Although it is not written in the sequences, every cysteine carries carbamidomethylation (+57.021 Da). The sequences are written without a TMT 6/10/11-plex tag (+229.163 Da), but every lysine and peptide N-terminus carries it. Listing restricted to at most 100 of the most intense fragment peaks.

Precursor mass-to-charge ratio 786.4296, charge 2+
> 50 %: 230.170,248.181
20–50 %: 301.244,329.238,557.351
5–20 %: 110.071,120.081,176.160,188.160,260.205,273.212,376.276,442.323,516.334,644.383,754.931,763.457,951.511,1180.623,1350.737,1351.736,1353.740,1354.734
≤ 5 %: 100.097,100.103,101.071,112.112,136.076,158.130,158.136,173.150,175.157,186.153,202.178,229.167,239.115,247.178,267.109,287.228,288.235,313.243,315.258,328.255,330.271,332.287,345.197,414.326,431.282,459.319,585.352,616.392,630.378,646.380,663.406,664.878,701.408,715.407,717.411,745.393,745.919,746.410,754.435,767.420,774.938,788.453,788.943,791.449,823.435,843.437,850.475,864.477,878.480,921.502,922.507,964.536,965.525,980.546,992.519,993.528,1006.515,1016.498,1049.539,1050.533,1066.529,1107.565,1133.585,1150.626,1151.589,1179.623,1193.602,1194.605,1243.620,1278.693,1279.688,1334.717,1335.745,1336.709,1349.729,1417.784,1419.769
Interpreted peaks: y1 at 376.276, y9 at 1243.620, b1 at 329.238, b2 at 442.323, b3 at 557.351, b4 at 644.383, b5 at 791.449, b6 at 878.480, b7 at 992.519, b8 at 1049.539, y3-CH4SO at 516.334, y4-CH4SO at 630.378, y5-CH4SO at 717.411, y6-CH4SO at 864.477, y7-CH4SO at 951.511, y8-CH4SO at 1066.529, y9-CH4SO at 1179.623, a1 at 301.244, a2 at 414.326, a5 at 763.457, a7 at 964.536, imm. F at 120.081, cleaved tag at 230.170
Putative peptide: VLDSFSNGM(+15.99)K [99%]
Modified residues: oxidation on M9; Chemical formula: C63[13C]8H116N14[15N]2O21S; Calculated monoisotopic mass: 1570.8431 Da; Explained intensity: 47%; Observed mass: 1570.845 Da

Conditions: The sample was prepared from Mus musculus. The sample: strain: C3H/10T1/2; material: cell lysate; extract: 4xS1m aptamer RNA pulldown, RNase A eluate. The protease used was trypsin. Peptides were fragmented with HCD and the spectra were recorded on LTQ Orbitrap Elite.